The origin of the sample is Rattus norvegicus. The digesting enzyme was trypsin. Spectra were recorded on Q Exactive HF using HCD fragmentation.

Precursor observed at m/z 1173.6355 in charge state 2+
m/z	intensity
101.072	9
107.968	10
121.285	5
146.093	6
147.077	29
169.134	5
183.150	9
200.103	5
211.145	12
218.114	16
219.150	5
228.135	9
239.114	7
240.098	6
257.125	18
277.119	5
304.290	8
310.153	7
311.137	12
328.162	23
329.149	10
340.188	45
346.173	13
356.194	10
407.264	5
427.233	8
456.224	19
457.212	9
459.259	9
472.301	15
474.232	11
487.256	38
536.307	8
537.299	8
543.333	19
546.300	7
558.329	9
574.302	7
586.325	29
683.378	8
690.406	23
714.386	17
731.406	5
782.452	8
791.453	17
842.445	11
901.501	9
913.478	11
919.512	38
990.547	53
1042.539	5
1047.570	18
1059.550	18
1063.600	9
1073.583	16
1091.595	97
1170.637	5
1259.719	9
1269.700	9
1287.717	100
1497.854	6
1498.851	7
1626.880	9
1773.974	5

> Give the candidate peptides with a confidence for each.
[TMT6plex]-LEAFTQATPVPLEFVQQAQ (prob. 0.99)

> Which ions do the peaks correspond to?
Q immonium at 101.07, y1 at 147.08, int(PL-CO) at 183.15, y2-H2O at 200.10, int(PL) at 211.15, y2 at 218.11, int(VQ) at 228.14, int(QQ) at 257.13, int(EF) at 277.12, y3-H2O at 328.16, y3-NH3 at 329.15, int(PLE) at 340.19, y3 at 346.17, int(VQQ) at 356.19, int(PVPL) at 407.26, int(VQQA) at 427.23, y4-H2O at 456.22, b2 at 472.30, y4 at 474.23, int(PLEF) at 487.26, int(PVPLE) at 536.31, b3 at 543.33, int(PLEFV) at 586.33, int(PVPLEF) at 683.38, b4 at 690.41, int(PLEFVQ) at 714.39, b5 at 791.45, b6-H2O at 901.50, b6 at 919.51, b7 at 990.55, y9 at 1059.55, a8 at 1063.60, b8-H2O at 1073.58, b8 at 1091.60, b9-H2O at 1170.64, a10 at 1259.72, b10-H2O at 1269.70, b10 at 1287.72, b12 at 1497.85, b12 13C at 1498.85, b14 at 1773.97